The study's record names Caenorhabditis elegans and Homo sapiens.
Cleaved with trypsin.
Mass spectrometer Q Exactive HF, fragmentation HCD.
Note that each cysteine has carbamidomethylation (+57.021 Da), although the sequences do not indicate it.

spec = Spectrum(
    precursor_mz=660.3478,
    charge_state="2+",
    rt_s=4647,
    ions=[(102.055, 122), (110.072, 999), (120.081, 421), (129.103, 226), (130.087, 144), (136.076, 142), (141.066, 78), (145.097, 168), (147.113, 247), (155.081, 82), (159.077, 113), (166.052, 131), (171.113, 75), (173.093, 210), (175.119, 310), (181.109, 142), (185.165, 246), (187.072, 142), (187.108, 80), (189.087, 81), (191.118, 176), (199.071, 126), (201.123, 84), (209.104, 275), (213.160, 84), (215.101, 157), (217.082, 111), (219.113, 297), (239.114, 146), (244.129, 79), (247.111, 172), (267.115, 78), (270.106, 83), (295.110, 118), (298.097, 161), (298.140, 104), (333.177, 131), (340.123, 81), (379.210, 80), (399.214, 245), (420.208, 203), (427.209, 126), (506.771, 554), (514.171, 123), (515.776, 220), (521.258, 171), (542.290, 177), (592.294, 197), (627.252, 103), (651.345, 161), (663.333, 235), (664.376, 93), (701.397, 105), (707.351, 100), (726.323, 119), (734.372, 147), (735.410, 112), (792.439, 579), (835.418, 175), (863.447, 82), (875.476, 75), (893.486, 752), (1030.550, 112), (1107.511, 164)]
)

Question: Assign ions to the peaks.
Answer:
immonium H: 110.072
immonium F: 120.081
int(TG-H2O): 141.066
int(AT-CO): 145.097
int(AT-H2O): 155.081
int(TG): 159.077
int(AT): 173.093
y1: 175.119
int(AH-CO): 181.109
a2: 191.118
int(AH): 209.104
b2: 219.113
int(HT): 239.114
int(ATA): 244.129
y3: 379.210
a4: 399.214
b4: 427.209
y10-H2O++: 506.771
y10++: 515.776
y11-H2O++: 542.290
precursor-H2O++: 651.345
y6: 664.376
y7: 735.410
y8: 792.439
y9-H2O: 875.476
y9: 893.486
y10: 1030.550

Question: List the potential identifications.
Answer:
* FAAHTGATAIFGR	99%

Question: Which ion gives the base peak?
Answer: m/z 110.072 is assigned as immonium H, that is, the immonium ion of histidine.

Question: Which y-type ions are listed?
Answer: y1, y3, y6, y7, y8, y9 and y10.

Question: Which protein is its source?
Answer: Small ribosomal subunit protein uS2 (rps-0, P46769, Caenorhabditis elegans), residues 90 to 102.

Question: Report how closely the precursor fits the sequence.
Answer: m/z calculated: 660.3464. Resulting error: +2.1 ppm.